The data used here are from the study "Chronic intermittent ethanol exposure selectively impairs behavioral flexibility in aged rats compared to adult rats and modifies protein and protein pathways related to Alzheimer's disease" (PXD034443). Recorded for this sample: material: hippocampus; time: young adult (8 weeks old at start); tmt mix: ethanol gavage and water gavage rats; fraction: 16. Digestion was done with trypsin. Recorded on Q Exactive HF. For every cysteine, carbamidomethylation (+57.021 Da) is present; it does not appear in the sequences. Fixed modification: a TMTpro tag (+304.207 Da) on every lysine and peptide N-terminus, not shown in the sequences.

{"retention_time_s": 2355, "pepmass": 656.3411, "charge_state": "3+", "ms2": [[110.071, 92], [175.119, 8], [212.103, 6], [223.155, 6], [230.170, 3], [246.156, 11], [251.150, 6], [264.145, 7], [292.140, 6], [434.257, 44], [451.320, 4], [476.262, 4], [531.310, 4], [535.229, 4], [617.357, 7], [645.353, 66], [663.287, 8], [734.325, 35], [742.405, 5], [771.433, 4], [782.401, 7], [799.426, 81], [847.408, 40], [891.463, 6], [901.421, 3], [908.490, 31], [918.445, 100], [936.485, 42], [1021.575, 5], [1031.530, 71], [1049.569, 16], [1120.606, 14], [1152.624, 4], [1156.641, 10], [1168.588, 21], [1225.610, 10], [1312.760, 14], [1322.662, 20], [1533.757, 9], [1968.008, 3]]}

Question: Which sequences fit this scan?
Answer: EPNPGHLAIAQCEAR (high, 99%)

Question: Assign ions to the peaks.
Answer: 175.12 y1 +R | 246.16 y2 +A | 535.23 y4 +CE | 663.29 y5 +Q | 734.33 y6 +A | 847.41 y7 +I | 918.45 y8 +A | 1031.53 y9 +L | 1168.59 y10 +H | 1225.61 y11 +G | 1322.66 y12 +P | 1533.76 y14 +PN | 434.26 b1 +E | 531.31 b2 +P | 645.35 b3 +N | 742.41 b4 +P | 799.43 b5 +G | 936.49 b6 +H | 1049.57 b7 +L | 1120.61 b8 +A | 901.42 y8-NH3 | 782.40 b5-NH3 | 771.43 a5 | 908.49 a6 | 1021.58 a7 | 212.10 int(PN) | 223.16 int(HL-CO) | 251.15 int(HL) | 292.14 int(PGH) | 476.26 int(PGHLA) | 110.07 H immonium